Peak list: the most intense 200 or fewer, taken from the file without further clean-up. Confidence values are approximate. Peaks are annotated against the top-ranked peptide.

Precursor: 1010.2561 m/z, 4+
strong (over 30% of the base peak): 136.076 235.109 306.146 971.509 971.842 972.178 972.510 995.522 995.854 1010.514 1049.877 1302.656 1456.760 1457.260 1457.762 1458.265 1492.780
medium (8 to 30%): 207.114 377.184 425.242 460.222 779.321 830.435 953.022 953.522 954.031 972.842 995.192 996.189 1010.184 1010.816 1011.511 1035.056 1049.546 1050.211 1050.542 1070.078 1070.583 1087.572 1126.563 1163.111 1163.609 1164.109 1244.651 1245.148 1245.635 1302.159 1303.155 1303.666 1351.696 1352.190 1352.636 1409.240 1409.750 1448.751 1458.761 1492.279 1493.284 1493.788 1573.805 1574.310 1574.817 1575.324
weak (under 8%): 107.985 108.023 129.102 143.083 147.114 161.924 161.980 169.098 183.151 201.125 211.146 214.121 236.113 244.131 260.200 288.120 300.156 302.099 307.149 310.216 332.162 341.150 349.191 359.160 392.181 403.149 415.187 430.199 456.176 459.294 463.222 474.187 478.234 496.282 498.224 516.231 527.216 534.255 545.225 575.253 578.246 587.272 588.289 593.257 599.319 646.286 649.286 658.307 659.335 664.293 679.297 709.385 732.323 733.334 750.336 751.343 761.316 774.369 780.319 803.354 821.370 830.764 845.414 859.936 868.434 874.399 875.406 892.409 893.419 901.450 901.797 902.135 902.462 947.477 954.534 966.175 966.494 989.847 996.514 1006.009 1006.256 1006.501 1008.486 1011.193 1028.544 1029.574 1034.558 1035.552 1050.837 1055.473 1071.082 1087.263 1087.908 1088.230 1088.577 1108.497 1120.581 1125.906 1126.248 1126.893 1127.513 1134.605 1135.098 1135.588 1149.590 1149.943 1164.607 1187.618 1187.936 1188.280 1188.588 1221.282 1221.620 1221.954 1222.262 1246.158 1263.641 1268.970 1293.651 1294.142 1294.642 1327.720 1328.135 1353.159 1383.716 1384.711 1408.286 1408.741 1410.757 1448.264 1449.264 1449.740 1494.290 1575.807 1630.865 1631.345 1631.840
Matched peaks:
m/z 147.114: y_1 +K
m/z 260.200: y_2 +L
m/z 459.294: y_4 +AQ
m/z 709.385: y_6 +SY
m/z 971.509: y_8 +YV
m/z 1028.544: y_9 +G
m/z 953.022: y_17 2+
m/z 1034.558: y_18 2+ +Y
m/z 1070.078: y_19 2+ +A
m/z 1134.605: y_20 2+ +E
m/z 1163.111: y_21 2+ +G
m/z 1244.651: y_22 2+ +Y
m/z 1302.159: y_23 2+ +D
m/z 868.434: y_23 3+
m/z 1351.696: y_24 2+ +V
m/z 901.450: y_24 3+
m/z 1456.760: y_26 2+ +PI
m/z 1492.279: y_27 2+ +A
m/z 995.192: y_27 3+
m/z 1573.805: y_28 2+ +Y
m/z 1049.546: y_28 3+
m/z 1187.618: y_32 3+
m/z 1221.282: y_33 3+ +T
m/z 235.109: b_2 +YA
m/z 306.146: b_3 +A
m/z 377.184: b_4 +A
m/z 478.234: b_5 +T
m/z 593.257: b_6 +D
m/z 664.293: b_7 +A
m/z 779.321: b_8 +D
m/z 892.409: b_9 +L
m/z 1055.473: b_10 +Y
m/z 129.102: y_1-H2O
m/z 953.522: y_8-H2O
m/z 1293.651: y_23-NH3 2+
m/z 1448.264: y_26-NH3 2+
m/z 460.222: b_5-H2O
m/z 575.253: b_6-H2O
m/z 646.286: b_7-H2O
m/z 761.316: b_8-H2O
m/z 874.399: b_9-H2O
m/z 1108.497: b_11-H2O
m/z 207.114: a_2
m/z 349.191: a_4
m/z 1006.009: precursor-NH3 4+
m/z 143.083: internal-AA
m/z 169.098: internal-AP
m/z 183.151: internal-PI-CO
m/z 211.146: internal-PI
m/z 214.121: internal-AAA
m/z 244.131: internal-AAT
m/z 288.120: internal-ATD
m/z 300.156: internal-ADL
m/z 302.099: internal-DAD
m/z 310.216: internal-PIV
m/z 332.162: internal-YAP
m/z 359.160: internal-AATD
m/z 392.181: internal-DLY
m/z 403.149: internal-TDAD
m/z 415.187: internal-DADL
m/z 425.242: internal-PIVD
m/z 463.222: internal-ADLY
m/z 136.076: imm. Y
m/z 236.113: b_2 iso1
m/z 307.149: b_3 iso1
m/z 780.319: b_8 iso1
m/z 875.406: b_9-H2O iso1
m/z 893.419: b_9 iso1
m/z 954.534: y_8-H2O iso1
m/z 972.510: y_8 iso1
m/z 995.522: y_27 3+ iso1
m/z 995.854: y_27 3+ iso2
m/z 996.189: y_27 3+ iso3
m/z 1006.256: precursor-NH3 4+ iso1
m/z 1006.501: precursor-NH3 4+ iso2
m/z 1035.056: y_18 2+ iso1
m/z 1035.552: y_18 2+ iso2
m/z 1049.877: y_28 3+ iso1
m/z 1050.211: y_28 3+ iso2
m/z 1050.542: y_28 3+ iso3
m/z 1070.583: y_19 2+ iso1
m/z 1071.082: y_19 2+ iso2
m/z 1135.098: y_20 2+ iso1
m/z 1163.609: y_21 2+ iso1
m/z 1164.109: y_21 2+ iso2
m/z 1164.607: y_21 2+ iso3
m/z 1221.620: y_33 3+ iso1
m/z 1221.954: y_33 3+ iso2
m/z 1245.148: y_22 2+ iso1
m/z 1294.142: y_23-NH3 2+ iso1
m/z 1294.642: y_23-NH3 2+ iso2
m/z 1302.656: y_23 2+ iso1
m/z 1303.155: y_23 2+ iso2
m/z 1303.666: y_23 2+ iso3
m/z 1352.190: y_24 2+ iso1
m/z 1457.260: y_26 2+ iso1
m/z 1457.762: y_26 2+ iso2
m/z 1458.265: y_26 2+ iso3
m/z 1492.780: y_27 2+ iso1
m/z 1493.284: y_27 2+ iso2
m/z 1493.788: y_27 2+ iso3
m/z 1574.310: y_28 2+ iso1
m/z 1574.817: y_28 2+ iso2
m/z 1575.324: y_28 2+ iso3
Possible identities:
  YAAATDADLYAPIVDYGEAYPNRKPGNLGYVSYAQLK (prob. 0.99)
Modifications: none
Chemical formula: C185H273N45O57
Calculated monoisotopic mass: 4036.9847 Da
Protein: Uncharacterized conserved protein, DUF39 family (SAMN02745219_02792, A0A1M6K6F4)
Location: 300-336
Order not fixed by the main ion series: Y1-A2, P12-I13, P21-L28, Y30-V31, S32-Y33, A34-Q35

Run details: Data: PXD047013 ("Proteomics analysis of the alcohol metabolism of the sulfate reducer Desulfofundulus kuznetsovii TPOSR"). Material from Desulfofundulus sp. TPOSR was analysed. Sample conditions: strain: TPOSR (DSM 110707); genome: GCF_011393055.1; material: cells; treatment: lactate (20 mM) as electron donor; time: mid-exponential phase. Proteins were cut into peptides with trypsin. The fragmentation method was HCD, and the measurements were made on Orbitrap Exploris 480.